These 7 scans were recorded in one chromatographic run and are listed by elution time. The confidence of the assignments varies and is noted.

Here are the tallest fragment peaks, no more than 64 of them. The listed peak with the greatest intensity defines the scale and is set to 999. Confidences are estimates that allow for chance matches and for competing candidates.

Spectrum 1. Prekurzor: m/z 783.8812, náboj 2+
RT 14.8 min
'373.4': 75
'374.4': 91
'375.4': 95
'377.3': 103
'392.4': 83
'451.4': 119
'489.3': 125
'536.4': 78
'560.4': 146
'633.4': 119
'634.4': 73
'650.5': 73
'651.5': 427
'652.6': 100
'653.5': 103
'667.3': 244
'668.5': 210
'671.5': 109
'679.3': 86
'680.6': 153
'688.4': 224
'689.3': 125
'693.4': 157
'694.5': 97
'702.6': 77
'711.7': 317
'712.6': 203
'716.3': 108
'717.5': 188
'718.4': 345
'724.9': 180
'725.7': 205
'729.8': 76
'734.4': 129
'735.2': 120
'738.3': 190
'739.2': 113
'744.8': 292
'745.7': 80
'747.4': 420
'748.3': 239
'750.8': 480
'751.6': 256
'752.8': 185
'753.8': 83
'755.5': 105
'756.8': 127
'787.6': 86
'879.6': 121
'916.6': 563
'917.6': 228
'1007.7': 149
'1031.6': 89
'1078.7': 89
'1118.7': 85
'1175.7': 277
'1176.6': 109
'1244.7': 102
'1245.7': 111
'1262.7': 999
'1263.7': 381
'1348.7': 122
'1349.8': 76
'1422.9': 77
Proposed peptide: [+304.2054]-SGSDEVQAGQER
ID confidence: probable, 90%
Other possibilities: none in contention
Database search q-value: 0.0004 | Protein match: Complement C3 (C3, P01026) | Neutral mass: 1565.748 Da
What each peak is:
'373.4': 75 [unassigned]
'374.4': 91 [unassigned]
'375.4': 95 [unassigned]
'377.3': 103 [unassigned]
'392.4': 83 [b1+]
'451.4': 119 [unassigned]
'489.3': 125 [y4+]
'536.4': 78 [b3+]
'560.4': 146 [y5+]
'633.4': 119 [b4-H2O+]
'634.4': 73 [unassigned]
'650.5': 73 [unassigned]
'651.5': 427 [b4+]
'652.6': 100 [b4+ isotope]
'653.5': 103 [unassigned]
'667.3': 244 [unassigned]
'668.5': 210 [unassigned]
'671.5': 109 [unassigned]
'679.3': 86 [unassigned]
'680.6': 153 [unassigned]
'688.4': 224 [y6+]
'689.3': 125 [y6+ isotope]
'693.4': 157 [unassigned]
'694.5': 97 [unassigned]
'702.6': 77 [unassigned]
'711.7': 317 [unassigned]
'712.6': 203 [unassigned]
'716.3': 108 [unassigned]
'717.5': 188 [unassigned]
'718.4': 345 [unassigned]
'724.9': 180 [unassigned]
'725.7': 205 [unassigned]
'729.8': 76 [unassigned]
'734.4': 129 [unassigned]
'735.2': 120 [unassigned]
'738.3': 190 [unassigned]
'739.2': 113 [unassigned]
'744.8': 292 [unassigned]
'745.7': 80 [unassigned]
'747.4': 420 [unassigned]
'748.3': 239 [unassigned]
'750.8': 480 [unassigned]
'751.6': 256 [unassigned]
'752.8': 185 [unassigned]
'753.8': 83 [unassigned]
'755.5': 105 [unassigned]
'756.8': 127 [unassigned]
'787.6': 86 [y7+]
'879.6': 121 [b6+]
'916.6': 563 [y8+]
'917.6': 228 [y8+ isotope]
'1007.7': 149 [b7+]
'1031.6': 89 [y9+]
'1078.7': 89 [b8+]
'1118.7': 85 [y10+]
'1175.7': 277 [y11+]
'1176.6': 109 [y11+ isotope]
'1244.7': 102 [unassigned]
'1245.7': 111 [b10-H2O+]
'1262.7': 999 [unassigned]
'1263.7': 381 [unassigned]
'1348.7': 122 [unassigned]
'1349.8': 76 [unassigned]
'1422.9': 77 [unassigned]

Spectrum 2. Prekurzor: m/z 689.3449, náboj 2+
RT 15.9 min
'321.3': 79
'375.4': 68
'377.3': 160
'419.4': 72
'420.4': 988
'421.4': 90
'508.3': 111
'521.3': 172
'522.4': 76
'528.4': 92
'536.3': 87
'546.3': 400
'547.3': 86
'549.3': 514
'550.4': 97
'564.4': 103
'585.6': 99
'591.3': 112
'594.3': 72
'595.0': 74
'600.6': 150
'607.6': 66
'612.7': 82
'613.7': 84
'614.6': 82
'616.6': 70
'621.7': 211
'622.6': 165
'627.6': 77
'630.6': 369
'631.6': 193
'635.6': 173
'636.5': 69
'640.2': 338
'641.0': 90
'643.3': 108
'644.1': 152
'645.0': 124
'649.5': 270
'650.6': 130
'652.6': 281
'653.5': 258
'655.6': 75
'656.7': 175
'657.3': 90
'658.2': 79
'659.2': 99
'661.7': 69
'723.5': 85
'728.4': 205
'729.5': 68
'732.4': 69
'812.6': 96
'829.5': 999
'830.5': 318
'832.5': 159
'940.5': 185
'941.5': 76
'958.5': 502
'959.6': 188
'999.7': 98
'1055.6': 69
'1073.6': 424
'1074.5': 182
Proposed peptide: [+304.2054]-DEPGEGSGVAR
ID confidence: probable, 90%
Other possibilities: none in contention
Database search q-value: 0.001 | Neutral mass: 1376.675 Da
What each peak is:
'321.3': 79 [unassigned]
'375.4': 68 [unassigned]
'377.3': 160 [unassigned]
'419.4': 72 [unassigned]
'420.4': 988 [b1+]
'421.4': 90 [b1+ isotope]
'508.3': 111 [unassigned]
'521.3': 172 [a2+]
'522.4': 76 [unassigned]
'528.4': 92 [unassigned]
'536.3': 87 [unassigned]
'546.3': 400 [y6+]
'547.3': 86 [y6+ isotope]
'549.3': 514 [b2+]
'550.4': 97 [b2+ isotope]
'564.4': 103 [unassigned]
'585.6': 99 [unassigned]
'591.3': 112 [unassigned]
'594.3': 72 [unassigned]
'595.0': 74 [unassigned]
'600.6': 150 [unassigned]
'607.6': 66 [unassigned]
'612.7': 82 [unassigned]
'613.7': 84 [unassigned]
'614.6': 82 [unassigned]
'616.6': 70 [unassigned]
'621.7': 211 [unassigned]
'622.6': 165 [unassigned]
'627.6': 77 [unassigned]
'630.6': 369 [unassigned]
'631.6': 193 [unassigned]
'635.6': 173 [unassigned]
'636.5': 69 [unassigned]
'640.2': 338 [unassigned]
'641.0': 90 [unassigned]
'643.3': 108 [unassigned]
'644.1': 152 [unassigned]
'645.0': 124 [unassigned]
'649.5': 270 [unassigned]
'650.6': 130 [unassigned]
'652.6': 281 [unassigned]
'653.5': 258 [unassigned]
'655.6': 75 [unassigned]
'656.7': 175 [unassigned]
'657.3': 90 [unassigned]
'658.2': 79 [unassigned]
'659.2': 99 [unassigned]
'661.7': 69 [unassigned]
'723.5': 85 [unassigned]
'728.4': 205 [unassigned]
'729.5': 68 [unassigned]
'732.4': 69 [y8+]
'812.6': 96 [unassigned]
'829.5': 999 [y9+]
'830.5': 318 [y9+ isotope]
'832.5': 159 [b5+]
'940.5': 185 [y10-H2O+]
'941.5': 76 [unassigned]
'958.5': 502 [y10+]
'959.6': 188 [y10+ isotope]
'999.7': 98 [unassigned]
'1055.6': 69 [unassigned]
'1073.6': 424 [unassigned]
'1074.5': 182 [unassigned]

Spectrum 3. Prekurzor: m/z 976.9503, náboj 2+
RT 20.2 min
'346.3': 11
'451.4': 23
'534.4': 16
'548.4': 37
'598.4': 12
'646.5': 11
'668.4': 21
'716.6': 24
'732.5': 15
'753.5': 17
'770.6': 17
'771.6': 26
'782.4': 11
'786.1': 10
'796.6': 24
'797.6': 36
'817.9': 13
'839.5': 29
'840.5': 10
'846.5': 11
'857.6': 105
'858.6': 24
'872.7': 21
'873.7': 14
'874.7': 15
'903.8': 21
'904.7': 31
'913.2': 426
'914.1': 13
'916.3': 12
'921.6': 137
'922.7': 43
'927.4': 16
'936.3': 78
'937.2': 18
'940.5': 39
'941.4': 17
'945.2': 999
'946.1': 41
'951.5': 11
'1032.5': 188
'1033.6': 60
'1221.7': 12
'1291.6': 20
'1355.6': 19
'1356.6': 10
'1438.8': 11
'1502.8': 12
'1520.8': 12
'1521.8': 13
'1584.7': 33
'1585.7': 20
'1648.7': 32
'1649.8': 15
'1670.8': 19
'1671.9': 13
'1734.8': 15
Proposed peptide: [+42.0106]-M[+15.9949]ERGAENGEPPEM[+15.9949]K[+304.2054]
ID confidence: probable, 90%
Other possibilities: none in contention
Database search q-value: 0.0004 | Neutral mass: 1951.886 Da
What each peak is:
'346.3': 11 [unassigned]
'451.4': 23 [y1+]
'534.4': 16 [unassigned]
'548.4': 37 [unassigned]
'598.4': 12 [unassigned]
'646.5': 11 [unassigned]
'668.4': 21 [unassigned]
'716.6': 24 [unassigned]
'732.5': 15 [unassigned]
'753.5': 17 [unassigned]
'770.6': 17 [unassigned]
'771.6': 26 [unassigned]
'782.4': 11 [unassigned]
'786.1': 10 [unassigned]
'796.6': 24 [unassigned]
'797.6': 36 [unassigned]
'817.9': 13 [unassigned]
'839.5': 29 [unassigned]
'840.5': 10 [unassigned]
'846.5': 11 [unassigned]
'857.6': 105 [unassigned]
'858.6': 24 [unassigned]
'872.7': 21 [unassigned]
'873.7': 14 [unassigned]
'874.7': 15 [unassigned]
'903.8': 21 [unassigned]
'904.7': 31 [unassigned]
'913.2': 426 [unassigned]
'914.1': 13 [unassigned]
'916.3': 12 [unassigned]
'921.6': 137 [y5+]
'922.7': 43 [y5+ isotope]
'927.4': 16 [unassigned]
'936.3': 78 [unassigned]
'937.2': 18 [unassigned]
'940.5': 39 [unassigned]
'941.4': 17 [unassigned]
'945.2': 999 [unassigned]
'946.1': 41 [unassigned]
'951.5': 11 [unassigned]
'1032.5': 188 [b9+]
'1033.6': 60 [unassigned]
'1221.7': 12 [unassigned]
'1291.6': 20 [unassigned]
'1355.6': 19 [unassigned]
'1356.6': 10 [unassigned]
'1438.8': 11 [unassigned]
'1502.8': 12 [unassigned]
'1520.8': 12 [unassigned]
'1521.8': 13 [unassigned]
'1584.7': 33 [unassigned]
'1585.7': 20 [unassigned]
'1648.7': 32 [unassigned]
'1649.8': 15 [unassigned]
'1670.8': 19 [unassigned]
'1671.9': 13 [unassigned]
'1734.8': 15 [unassigned]

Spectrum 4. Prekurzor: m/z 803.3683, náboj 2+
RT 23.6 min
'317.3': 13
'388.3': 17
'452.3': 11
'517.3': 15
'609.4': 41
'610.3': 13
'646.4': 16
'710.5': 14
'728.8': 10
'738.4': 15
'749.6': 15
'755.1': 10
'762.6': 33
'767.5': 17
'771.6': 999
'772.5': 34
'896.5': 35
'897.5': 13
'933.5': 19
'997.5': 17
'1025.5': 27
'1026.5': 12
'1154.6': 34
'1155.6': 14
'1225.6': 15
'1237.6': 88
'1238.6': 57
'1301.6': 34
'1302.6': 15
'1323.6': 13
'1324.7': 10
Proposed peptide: [+304.2054]-M[+15.9949]EESAEYEAAR
ID confidence: probable, 90%
Other possibilities: none in contention
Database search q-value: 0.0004 | Protein match: Transcriptional adaptor 2B (Tada2b, F7EYV9) | Neutral mass: 1604.722 Da
What each peak is:
'317.3': 13 [y3+]
'388.3': 17 [unassigned]
'452.3': 11 [unassigned]
'517.3': 15 [unassigned]
'609.4': 41 [y5+]
'610.3': 13 [y5+ isotope]
'646.4': 16 [unassigned]
'710.5': 14 [unassigned]
'728.8': 10 [unassigned]
'738.4': 15 [unassigned]
'749.6': 15 [unassigned]
'755.1': 10 [unassigned]
'762.6': 33 [unassigned]
'767.5': 17 [unassigned]
'771.6': 999 [unassigned]
'772.5': 34 [unassigned]
'896.5': 35 [y8+]
'897.5': 13 [y8+ isotope]
'933.5': 19 [unassigned]
'997.5': 17 [b6+]
'1025.5': 27 [y9+]
'1026.5': 12 [y9+ isotope]
'1154.6': 34 [y10+]
'1155.6': 14 [y10+ isotope]
'1225.6': 15 [unassigned]
'1237.6': 88 [unassigned]
'1238.6': 57 [unassigned]
'1301.6': 34 [unassigned]
'1302.6': 15 [unassigned]
'1323.6': 13 [unassigned]
'1324.7': 10 [unassigned]

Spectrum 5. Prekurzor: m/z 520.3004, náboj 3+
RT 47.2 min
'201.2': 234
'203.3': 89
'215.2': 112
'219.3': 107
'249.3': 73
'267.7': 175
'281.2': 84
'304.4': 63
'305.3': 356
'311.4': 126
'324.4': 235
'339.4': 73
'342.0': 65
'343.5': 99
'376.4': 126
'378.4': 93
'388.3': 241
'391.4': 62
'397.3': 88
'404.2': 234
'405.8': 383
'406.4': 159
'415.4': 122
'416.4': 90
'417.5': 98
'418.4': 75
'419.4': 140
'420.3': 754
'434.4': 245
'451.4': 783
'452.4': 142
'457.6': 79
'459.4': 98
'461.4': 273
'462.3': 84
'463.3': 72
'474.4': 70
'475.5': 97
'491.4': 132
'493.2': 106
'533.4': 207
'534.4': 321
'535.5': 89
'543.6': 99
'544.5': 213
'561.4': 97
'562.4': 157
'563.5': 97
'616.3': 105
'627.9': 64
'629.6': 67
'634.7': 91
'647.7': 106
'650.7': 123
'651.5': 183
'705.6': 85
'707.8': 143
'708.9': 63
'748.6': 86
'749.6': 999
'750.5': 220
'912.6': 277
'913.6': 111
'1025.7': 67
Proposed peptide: unidentified
Neutral mass: 1557.879 Da

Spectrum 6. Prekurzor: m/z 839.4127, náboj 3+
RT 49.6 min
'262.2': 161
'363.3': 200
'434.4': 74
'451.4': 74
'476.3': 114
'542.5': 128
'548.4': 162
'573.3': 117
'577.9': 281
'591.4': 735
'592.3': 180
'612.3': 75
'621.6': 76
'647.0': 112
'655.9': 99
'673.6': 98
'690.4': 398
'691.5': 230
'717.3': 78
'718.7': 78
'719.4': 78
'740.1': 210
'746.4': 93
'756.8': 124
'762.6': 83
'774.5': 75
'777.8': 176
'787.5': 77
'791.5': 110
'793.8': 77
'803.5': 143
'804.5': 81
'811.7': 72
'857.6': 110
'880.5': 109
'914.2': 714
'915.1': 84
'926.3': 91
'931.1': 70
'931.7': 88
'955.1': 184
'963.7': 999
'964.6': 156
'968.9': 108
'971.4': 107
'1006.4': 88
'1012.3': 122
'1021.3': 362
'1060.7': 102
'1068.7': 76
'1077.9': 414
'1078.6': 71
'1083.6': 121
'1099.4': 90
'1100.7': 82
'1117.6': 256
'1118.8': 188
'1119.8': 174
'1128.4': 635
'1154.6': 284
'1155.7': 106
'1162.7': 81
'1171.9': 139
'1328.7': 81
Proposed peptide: [+304.2054]-NLM[+15.9949]M[+15.9949]EGAASSAGEQLVDLTSR
ID confidence: secure, 99%
Other possibilities: none in contention
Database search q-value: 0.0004 | Protein match: Serine/threonine-protein kinase SMG1 (Smg1, A0A8I6GK52) | Neutral mass: 2515.216 Da
What each peak is:
'262.2': 161 [y2+]
'363.3': 200 [y3+]
'434.4': 74 [unassigned]
'451.4': 74 [unassigned]
'476.3': 114 [y4+]
'542.5': 128 [unassigned]
'548.4': 162 [unassigned]
'573.3': 117 [y5-H2O+]
'577.9': 281 [b8++]
'591.4': 735 [y5+]
'592.3': 180 [y5+ isotope]
'612.3': 75 [unassigned]
'621.6': 76 [b9++]
'647.0': 112 [unassigned]
'655.9': 99 [b10-H2O++]
'673.6': 98 [unassigned]
'690.4': 398 [y6+]
'691.5': 230 [y6+ isotope]
'717.3': 78 [y14++]
'718.7': 78 [unassigned]
'719.4': 78 [unassigned]
'740.1': 210 [unassigned]
'746.4': 93 [unassigned]
'756.8': 124 [unassigned]
'762.6': 83 [unassigned]
'774.5': 75 [unassigned]
'777.8': 176 [unassigned]
'787.5': 77 [unassigned]
'791.5': 110 [unassigned]
'793.8': 77 [unassigned]
'803.5': 143 [y7+]
'804.5': 81 [y7+ isotope]
'811.7': 72 [unassigned]
'857.6': 110 [b14++]
'880.5': 109 [unassigned]
'914.2': 714 [b15++]
'915.1': 84 [unassigned]
'926.3': 91 [unassigned]
'931.1': 70 [unassigned]
'931.7': 88 [y8+]
'955.1': 184 [unassigned]
'963.7': 999 [b16++]
'964.6': 156 [unassigned]
'968.9': 108 [unassigned]
'971.4': 107 [unassigned]
'1006.4': 88 [unassigned]
'1012.3': 122 [unassigned]
'1021.3': 362 [b17++]
'1060.7': 102 [y9+]
'1068.7': 76 [b18-H2O++]
'1077.9': 414 [b18++]
'1078.6': 71 [unassigned]
'1083.6': 121 [b7+]
'1099.4': 90 [unassigned]
'1100.7': 82 [unassigned]
'1117.6': 256 [y10+]
'1118.8': 188 [y10+ isotope]
'1119.8': 174 [unassigned]
'1128.4': 635 [b19++]
'1154.6': 284 [b8+]
'1155.7': 106 [b8+ isotope]
'1162.7': 81 [b20-H2O++]
'1171.9': 139 [b20++]
'1328.7': 81 [b10+]

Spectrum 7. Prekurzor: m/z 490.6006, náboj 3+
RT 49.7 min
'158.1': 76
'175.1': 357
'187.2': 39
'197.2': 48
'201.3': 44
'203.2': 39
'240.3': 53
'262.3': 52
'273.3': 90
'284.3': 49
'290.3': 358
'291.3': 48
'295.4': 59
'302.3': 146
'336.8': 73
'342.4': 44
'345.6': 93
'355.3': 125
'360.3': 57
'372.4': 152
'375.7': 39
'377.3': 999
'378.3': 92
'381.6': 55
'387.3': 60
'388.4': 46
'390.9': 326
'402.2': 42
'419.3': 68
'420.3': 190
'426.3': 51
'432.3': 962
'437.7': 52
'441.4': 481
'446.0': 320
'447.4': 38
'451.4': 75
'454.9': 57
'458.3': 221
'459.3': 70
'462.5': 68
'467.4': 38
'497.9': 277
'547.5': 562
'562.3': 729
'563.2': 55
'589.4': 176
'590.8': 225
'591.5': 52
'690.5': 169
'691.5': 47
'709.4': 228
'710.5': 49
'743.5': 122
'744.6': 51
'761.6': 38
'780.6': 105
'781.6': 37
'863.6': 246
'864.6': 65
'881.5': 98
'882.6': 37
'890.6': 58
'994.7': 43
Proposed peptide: [+304.2054]-DAAFATLVSDR
ID confidence: secure, 99%
Other possibilities: none in contention
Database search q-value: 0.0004 | Neutral mass: 1468.780 Da
What each peak is:
'158.1': 76 [y1-NH3+]
'175.1': 357 [y1+]
'187.2': 39 [unassigned]
'197.2': 48 [unassigned]
'201.3': 44 [unassigned]
'203.2': 39 [unassigned]
'240.3': 53 [unassigned]
'262.3': 52 [unassigned]
'273.3': 90 [unassigned]
'284.3': 49 [unassigned]
'290.3': 358 [y2+]
'291.3': 48 [unassigned]
'295.4': 59 [y5++]
'302.3': 146 [unassigned]
'336.8': 73 [unassigned]
'342.4': 44 [unassigned]
'345.6': 93 [y6++]
'355.3': 125 [b4++]
'360.3': 57 [unassigned]
'372.4': 152 [y7-H2O++]
'375.7': 39 [unassigned]
'377.3': 999 [y3+]
'378.3': 92 [y3+ isotope]
'381.6': 55 [unassigned]
'387.3': 60 [unassigned]
'388.4': 46 [unassigned]
'390.9': 326 [b5++]
'402.2': 42 [unassigned]
'419.3': 68 [unassigned]
'420.3': 190 [b1+]
'426.3': 51 [unassigned]
'432.3': 962 [b6-H2O++]
'437.7': 52 [unassigned]
'441.4': 481 [b6++]
'446.0': 320 [y8-H2O++]
'447.4': 38 [unassigned]
'451.4': 75 [unassigned]
'454.9': 57 [y8++]
'458.3': 221 [y4-H2O+]
'459.3': 70 [unassigned]
'462.5': 68 [unassigned]
'467.4': 38 [unassigned]
'497.9': 277 [b7++]
'547.5': 562 [b8++]
'562.3': 729 [b3+]
'563.2': 55 [b3+ isotope]
'589.4': 176 [y5+]
'590.8': 225 [b9++]
'591.5': 52 [unassigned]
'690.5': 169 [y6+]
'691.5': 47 [unassigned]
'709.4': 228 [b4+]
'710.5': 49 [b4+ isotope]
'743.5': 122 [unassigned]
'744.6': 51 [unassigned]
'761.6': 38 [unassigned]
'780.6': 105 [b5+]
'781.6': 37 [b5+ isotope]
'863.6': 246 [b6-H2O+]
'864.6': 65 [b6-H2O+ isotope]
'881.5': 98 [b6+]
'882.6': 37 [b6+ isotope]
'890.6': 58 [unassigned]
'994.7': 43 [b7+]

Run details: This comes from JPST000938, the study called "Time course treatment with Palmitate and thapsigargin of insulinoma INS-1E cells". Species sampled: Rattus rattus. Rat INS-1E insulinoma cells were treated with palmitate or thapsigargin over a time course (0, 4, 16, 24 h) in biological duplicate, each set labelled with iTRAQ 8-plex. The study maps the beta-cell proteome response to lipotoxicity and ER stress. Proteins digested, iTRAQ 8-plex labelled, pooled, fractionated by liquid chromatography (fractions each run separately), analysed by LC-MS/MS on LTQ Orbitrap Velos. Enzyme used for proteolysis: trypsin. Spectra were acquired by CID fragmentation; the instrument was LTQ Orbitrap Velos. Low-resolution MS/MS; allow 0.5 m/z on fragment masses.